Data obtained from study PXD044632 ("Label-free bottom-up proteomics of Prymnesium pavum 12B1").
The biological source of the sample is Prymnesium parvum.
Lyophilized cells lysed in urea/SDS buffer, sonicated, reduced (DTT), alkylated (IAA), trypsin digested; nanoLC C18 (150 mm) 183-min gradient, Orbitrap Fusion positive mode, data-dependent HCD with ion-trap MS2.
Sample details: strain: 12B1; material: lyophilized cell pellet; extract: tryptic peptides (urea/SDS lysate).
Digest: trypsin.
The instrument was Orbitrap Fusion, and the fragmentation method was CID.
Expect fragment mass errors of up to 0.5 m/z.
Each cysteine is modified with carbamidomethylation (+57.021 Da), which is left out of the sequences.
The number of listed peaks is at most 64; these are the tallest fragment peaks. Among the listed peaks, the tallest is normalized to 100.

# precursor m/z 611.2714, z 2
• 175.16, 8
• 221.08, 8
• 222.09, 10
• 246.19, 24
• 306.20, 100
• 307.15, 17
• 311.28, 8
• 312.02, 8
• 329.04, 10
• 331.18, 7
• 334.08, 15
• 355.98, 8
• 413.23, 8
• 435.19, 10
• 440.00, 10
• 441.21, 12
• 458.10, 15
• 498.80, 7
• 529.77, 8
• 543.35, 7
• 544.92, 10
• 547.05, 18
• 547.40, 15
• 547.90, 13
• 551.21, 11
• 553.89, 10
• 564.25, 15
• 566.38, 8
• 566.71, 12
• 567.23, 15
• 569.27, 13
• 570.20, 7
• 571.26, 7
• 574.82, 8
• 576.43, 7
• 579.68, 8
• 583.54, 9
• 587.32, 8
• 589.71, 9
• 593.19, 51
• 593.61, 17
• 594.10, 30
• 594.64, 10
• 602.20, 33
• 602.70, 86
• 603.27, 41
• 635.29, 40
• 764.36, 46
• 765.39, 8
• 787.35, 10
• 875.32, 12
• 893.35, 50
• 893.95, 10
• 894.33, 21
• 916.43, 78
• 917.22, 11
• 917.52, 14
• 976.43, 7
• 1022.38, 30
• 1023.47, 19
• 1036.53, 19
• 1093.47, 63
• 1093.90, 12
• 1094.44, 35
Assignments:
  175.16 y1
  306.20 y2
  435.19 y3
  564.25 y4
  635.29 y5
  764.36 y6
  893.35 y7
  1022.38 y8
  1093.47 y9
  547.40 y9²⁺
  458.10 b4
  587.32 b5
  787.35 b7
  916.43 b8
  875.32 y7-H2O
  311.28 b3-H2O
  312.02 b3-NH3
  441.21 b4-NH3
  569.27 b5-H2O
  602.70 prec-H2O²⁺
  765.39 y6 iso1
  1023.47 y8 iso1
Call: KAEEEAEEMR
Confidence: high, 99%
Elemental formula: C48H80N14O21S; Calculated mass: 1220.5343 Da; Precursor error: -5.0 ppm; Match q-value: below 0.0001; Taxon: Prymnesium parvum; Order taken from the database: none